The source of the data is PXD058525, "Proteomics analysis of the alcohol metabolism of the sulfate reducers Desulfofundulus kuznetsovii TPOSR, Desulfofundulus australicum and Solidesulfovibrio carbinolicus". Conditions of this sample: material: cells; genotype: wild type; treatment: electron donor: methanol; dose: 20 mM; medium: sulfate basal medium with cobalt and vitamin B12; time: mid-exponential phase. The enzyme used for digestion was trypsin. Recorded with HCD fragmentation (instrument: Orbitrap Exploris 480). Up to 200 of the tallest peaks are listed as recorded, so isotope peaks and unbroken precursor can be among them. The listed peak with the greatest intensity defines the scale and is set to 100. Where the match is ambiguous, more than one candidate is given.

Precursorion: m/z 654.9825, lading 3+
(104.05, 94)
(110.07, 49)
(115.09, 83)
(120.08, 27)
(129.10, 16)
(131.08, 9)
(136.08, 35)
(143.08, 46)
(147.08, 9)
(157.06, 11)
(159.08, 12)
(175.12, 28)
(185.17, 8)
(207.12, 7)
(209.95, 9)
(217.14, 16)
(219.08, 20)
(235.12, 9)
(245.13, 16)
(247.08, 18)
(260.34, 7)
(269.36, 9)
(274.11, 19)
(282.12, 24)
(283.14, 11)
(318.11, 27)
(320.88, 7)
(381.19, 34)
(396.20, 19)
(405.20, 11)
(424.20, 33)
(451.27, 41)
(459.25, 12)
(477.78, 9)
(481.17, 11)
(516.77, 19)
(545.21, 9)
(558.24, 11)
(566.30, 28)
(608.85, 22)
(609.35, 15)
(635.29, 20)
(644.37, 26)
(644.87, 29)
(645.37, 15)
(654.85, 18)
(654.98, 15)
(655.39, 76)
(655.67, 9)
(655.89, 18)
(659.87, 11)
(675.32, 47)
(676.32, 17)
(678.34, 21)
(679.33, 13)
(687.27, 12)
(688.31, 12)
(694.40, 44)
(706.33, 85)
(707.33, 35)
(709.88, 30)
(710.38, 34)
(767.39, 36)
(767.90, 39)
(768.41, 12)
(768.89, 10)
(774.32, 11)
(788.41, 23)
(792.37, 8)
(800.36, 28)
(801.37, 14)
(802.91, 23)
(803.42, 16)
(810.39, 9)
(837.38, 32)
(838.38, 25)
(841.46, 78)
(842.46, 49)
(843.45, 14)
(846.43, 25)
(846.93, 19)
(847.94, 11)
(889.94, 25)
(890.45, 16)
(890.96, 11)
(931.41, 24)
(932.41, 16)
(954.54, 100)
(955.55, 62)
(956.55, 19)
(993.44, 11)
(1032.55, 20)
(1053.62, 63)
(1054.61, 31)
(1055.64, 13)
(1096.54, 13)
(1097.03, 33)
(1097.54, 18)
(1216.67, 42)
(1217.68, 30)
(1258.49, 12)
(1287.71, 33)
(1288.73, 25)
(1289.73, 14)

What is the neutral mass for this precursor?
1961.926 Da, where the mass equals 3 times (m/z − 1.00728).

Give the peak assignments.
104.05 immonium M; 110.07 immonium H; 675.32 y5; 800.36 b7; 175.12 y1; 120.08 immonium F; 931.41 b8; 788.41 y6; 1032.55 y8; 516.77 y8++; 676.32 y5 isotope; 932.41 b8 isotope; 801.37 b7 isotope; 679.33 b12-H2O++; 459.25 y3; 687.27 b6; 688.31 b12++; 558.24 b5

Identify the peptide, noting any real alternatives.
* DSFAHELMPFLSEHFR (confident)
Probable second peptide in the scan: AASGHPGGAMSSADMAYVLFKDYLR, charge 4, m/z 654.57; its peaks: 143.08 b2; 424.20 b5; 451.27 y3; 566.30 y4; 694.40 y5; 706.33 b9; 837.38 b10; 841.46 y6; 954.54 y7; 1053.62 y8